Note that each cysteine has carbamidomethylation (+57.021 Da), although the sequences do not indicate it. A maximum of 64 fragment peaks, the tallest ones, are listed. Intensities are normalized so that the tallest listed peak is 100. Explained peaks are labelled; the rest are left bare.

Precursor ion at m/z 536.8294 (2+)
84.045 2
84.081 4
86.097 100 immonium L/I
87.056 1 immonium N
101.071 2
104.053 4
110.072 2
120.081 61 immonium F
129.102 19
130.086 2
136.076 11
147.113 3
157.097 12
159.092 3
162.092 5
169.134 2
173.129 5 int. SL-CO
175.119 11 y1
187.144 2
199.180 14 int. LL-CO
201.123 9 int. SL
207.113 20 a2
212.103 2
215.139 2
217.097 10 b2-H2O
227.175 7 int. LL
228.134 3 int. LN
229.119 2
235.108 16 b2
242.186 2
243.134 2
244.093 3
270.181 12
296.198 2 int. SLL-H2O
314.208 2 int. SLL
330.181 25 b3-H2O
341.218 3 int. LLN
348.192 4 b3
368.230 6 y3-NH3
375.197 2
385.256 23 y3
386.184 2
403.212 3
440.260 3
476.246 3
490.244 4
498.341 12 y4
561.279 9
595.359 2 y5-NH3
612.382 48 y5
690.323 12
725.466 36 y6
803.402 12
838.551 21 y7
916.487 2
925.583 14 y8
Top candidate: FSLLNLPLR
Chance of being right: 0.99
Modified residues: none; Mass error: +0.2 ppm; Bond coverage: 7 of 8; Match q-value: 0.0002; Stretches of unproven order: P7-L8

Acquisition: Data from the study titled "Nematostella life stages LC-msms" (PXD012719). Source species: Nematostella vectensis. The proteins had been digested by trypsin. Mass spectrometer used: Q Exactive. Processing: isotope clusters collapsed and converted to charge 1; other peaks left as measured.